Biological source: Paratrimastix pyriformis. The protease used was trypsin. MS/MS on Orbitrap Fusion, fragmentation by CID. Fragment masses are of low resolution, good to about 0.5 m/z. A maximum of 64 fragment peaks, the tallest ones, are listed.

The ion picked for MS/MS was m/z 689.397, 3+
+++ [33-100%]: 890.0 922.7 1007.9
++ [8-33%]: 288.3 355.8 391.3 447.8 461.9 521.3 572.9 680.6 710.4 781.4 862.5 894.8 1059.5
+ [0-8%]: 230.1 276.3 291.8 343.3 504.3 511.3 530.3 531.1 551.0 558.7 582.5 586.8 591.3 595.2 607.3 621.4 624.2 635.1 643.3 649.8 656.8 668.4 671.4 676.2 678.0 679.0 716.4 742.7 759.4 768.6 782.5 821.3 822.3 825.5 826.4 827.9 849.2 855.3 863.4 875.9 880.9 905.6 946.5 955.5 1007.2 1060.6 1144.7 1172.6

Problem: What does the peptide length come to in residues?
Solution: It has 16 residues.

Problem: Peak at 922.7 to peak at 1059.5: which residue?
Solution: With a residue mass of 137.1, histidine (H) matches the gap of 136.8.

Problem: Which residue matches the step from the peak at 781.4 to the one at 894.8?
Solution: They sit 113.4 apart, and that matches leucine or isoleucine (L/I) (residue mass 113.1).

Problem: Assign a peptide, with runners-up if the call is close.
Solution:
#1 [TMT6plex]-LPAAQALLHPFFNELR (prob. 0.99)

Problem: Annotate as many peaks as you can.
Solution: 288.3 -> y2, 922.7 -> y7, 461.9 -> y7++, 1059.5 -> y8, 1172.6 -> y9, 679.0 -> y11++, 862.5 -> y15++, 343.3 -> b1, 511.3 -> b3, 582.5 -> b4, 710.4 -> b5, 355.8 -> b5++, 781.4 -> b6, 391.3 -> b6++, 894.8 -> b7, 1007.9 -> b8, 1144.7 -> b9, 572.9 -> b9++, 768.6 -> b12++, 890.0 -> b14++, 946.5 -> b15++, 905.6 -> y7-NH3, 521.3 -> y8-H2O++, 782.5 -> b6 13C, 1060.6 -> y8 13C

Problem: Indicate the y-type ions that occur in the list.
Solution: y2, y7, y8, y9, y11 and y15.